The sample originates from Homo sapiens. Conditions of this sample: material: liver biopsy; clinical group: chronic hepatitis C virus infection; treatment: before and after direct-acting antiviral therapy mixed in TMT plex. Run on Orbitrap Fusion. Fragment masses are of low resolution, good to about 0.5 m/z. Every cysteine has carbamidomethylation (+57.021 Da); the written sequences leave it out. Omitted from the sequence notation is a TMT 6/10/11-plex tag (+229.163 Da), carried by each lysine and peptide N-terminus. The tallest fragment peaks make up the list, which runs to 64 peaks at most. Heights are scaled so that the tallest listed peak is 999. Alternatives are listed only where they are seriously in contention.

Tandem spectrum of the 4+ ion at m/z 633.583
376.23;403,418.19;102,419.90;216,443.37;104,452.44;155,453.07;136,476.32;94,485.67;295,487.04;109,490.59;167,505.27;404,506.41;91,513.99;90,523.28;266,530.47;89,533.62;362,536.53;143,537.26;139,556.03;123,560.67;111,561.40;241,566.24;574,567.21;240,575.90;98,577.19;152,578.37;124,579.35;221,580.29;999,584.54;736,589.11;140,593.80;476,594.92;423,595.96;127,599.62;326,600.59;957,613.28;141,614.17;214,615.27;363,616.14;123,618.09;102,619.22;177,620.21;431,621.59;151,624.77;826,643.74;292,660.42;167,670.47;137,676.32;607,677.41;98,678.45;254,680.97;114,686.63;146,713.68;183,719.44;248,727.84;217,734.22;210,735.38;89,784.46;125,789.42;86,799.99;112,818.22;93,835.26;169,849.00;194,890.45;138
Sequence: KAS(ph)LS(ph)LHVLETNDEK
Assignment confidence: confident
Molecular formula: C96[13C]12H184N23[15N]3O38P2; Monoisotopic mass: 2530.3054 Da; Matched intensity: 22%; Cleavages seen: 8 of 14; From protein: Solute carrier organic anion transporter family member 1B1 (SLCO1B1, Q9Y6L6); Taxon: Homo sapiens; Neutral mass: 2530.303 Da; Stretches of unproven order: K1-H7
Assigned peaks: y1 376.23; y2 505.27; y3 620.21; y4 734.22; y5 835.26; y8^2+ 589.11; b7^2+ 678.45; b8^2+ 727.84; b9^2+ 784.46; b10^2+ 849.00; b13^3+ 676.32; b10-98^2+ 799.99; y2 M+1 506.41; y4 M+1 735.38